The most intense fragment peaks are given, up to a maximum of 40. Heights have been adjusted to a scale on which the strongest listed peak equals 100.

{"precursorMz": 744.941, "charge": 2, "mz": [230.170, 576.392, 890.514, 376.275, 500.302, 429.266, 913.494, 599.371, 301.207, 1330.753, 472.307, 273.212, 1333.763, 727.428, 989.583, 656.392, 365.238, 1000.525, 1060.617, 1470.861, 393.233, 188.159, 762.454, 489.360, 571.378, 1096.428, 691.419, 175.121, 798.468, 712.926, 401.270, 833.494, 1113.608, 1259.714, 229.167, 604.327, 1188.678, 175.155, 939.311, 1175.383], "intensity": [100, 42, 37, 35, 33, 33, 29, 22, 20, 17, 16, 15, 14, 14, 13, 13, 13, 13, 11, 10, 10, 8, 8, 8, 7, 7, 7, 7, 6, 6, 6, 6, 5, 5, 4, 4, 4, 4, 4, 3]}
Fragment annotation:
intact tag 230.170
y3 576.392
y7 890.514
y1 376.275
b3 500.302
b2 429.266
b8 913.494
b4 599.371
b1 301.207
a3 472.307
a1 273.212
b6 727.428
y8 989.583
b5 656.392
b9 1000.525
y9 1060.617
y5 762.454
y2 489.360
a4 571.378
y4 691.419
b7 798.468
a2 401.270
y6 833.494
b10 1113.608
y10 1188.678
Best match: (tmt)-AQAVGAADSLK(tmt)
Reliability: 0.99
Modifications: a TMT 6/10/11-plex tag on the N-terminus and a TMT 6/10/11-plex tag on K11
Calculated mass: 1487.8713 Da
Intensity explained: 81%

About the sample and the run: The digest was prepared with trypsin. MS/MS acquired on Orbitrap Fusion Lumos.